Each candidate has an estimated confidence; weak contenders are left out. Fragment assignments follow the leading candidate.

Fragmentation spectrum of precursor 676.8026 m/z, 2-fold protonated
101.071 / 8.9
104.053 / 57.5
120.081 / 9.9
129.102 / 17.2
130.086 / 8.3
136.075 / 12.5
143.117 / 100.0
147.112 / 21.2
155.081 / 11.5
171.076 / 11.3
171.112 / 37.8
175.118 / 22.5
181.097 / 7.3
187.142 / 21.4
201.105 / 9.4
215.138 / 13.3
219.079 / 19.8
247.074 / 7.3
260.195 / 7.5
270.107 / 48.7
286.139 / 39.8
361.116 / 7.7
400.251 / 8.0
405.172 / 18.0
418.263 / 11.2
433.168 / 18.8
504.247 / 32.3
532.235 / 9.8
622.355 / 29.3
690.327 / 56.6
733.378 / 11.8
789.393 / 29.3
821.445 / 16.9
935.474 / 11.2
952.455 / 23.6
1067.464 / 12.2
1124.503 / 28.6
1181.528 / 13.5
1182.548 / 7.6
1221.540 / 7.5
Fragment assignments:
- Q immonium, 101.071
- M immonium, 104.053
- Y immonium, 136.075
- y1, 175.118
- a2, 201.105
- internal PGD, 270.107
- internal PGDY, 433.168
- y4, 504.247
- internal PGDYV, 532.235
- y5, 690.327
- y6, 789.393
- y7, 952.455
- y9, 1124.503
Top candidate: MPGDYVWSNQR (firm)
Theoretical neutral mass: 1351.5979 Da
Mass error: -5.4 ppm
Intensity explained: 42%
Bond coverage: 6 of 10
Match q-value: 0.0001
From protein: Plastocyanin-like domain-containing protein (NITMOv2_4529, A0A0K2GIY6)
Position in protein: 1549-1559
Neutral mass: 1351.591 Da

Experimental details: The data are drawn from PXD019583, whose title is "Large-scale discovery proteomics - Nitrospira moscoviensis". The sample is from Nitrospira moscoviensis. Sample conditions: run type: fraction series; strain: M-1; genome: NZ_CP011801.1; material: cells; medium: NOB mineral salts medium with nitrite; setting: membrane bioreactor, steady state; extract: soluble protein fraction, high pH reversed-phase fractionated; fraction: high pH fraction 4. Peptides were generated by digestion with trypsin. Note that the instrument was Q Exactive.